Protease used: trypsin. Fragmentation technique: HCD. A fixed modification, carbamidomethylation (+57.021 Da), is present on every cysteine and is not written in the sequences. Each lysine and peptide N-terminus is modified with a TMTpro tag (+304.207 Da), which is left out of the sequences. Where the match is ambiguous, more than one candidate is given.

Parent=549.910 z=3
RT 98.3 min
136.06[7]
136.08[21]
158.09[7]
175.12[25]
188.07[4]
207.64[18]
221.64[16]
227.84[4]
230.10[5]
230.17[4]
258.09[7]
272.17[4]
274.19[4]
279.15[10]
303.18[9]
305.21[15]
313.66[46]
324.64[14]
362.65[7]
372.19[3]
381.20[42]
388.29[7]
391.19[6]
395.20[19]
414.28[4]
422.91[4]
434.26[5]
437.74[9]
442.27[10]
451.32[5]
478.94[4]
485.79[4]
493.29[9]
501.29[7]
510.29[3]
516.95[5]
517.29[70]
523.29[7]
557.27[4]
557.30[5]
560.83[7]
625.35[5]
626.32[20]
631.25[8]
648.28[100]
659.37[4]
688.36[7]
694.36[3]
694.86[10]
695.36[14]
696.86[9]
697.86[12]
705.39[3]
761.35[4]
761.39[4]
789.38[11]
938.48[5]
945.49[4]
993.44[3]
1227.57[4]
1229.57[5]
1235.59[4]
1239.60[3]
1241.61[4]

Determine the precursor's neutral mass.
1646.708 Da. Working: subtract the proton mass 1.00728 from the m/z, then multiply by 3.

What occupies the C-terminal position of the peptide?
Arginine (R)

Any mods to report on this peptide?
Yes. What should be reported: phosphorylation on S3.

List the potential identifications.
HDS(ph)YIPCSER
Confidence: 99%

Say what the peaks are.
imm(Y) (136.08) | y1-NH3 (158.09) | y1 (175.12) | b1(2+) (221.64) | int PC-CO (230.10) | int PC (258.09) | b2(2+) (279.15) | cleaved tag (305.21) | b3-H3PO4(2+) (313.66) | y5(2+) (324.64) | b3(2+) (362.65) | y3 (391.19) | b4-H3PO4(2+) (395.20) | a1 (414.28) | b1 (442.27) | b2 (557.30) | b3-H3PO4 (626.32) | y5-NH3 (631.25) | y5 (648.28) | b4-H3PO4 (789.38) | y8-H3PO4 (993.44)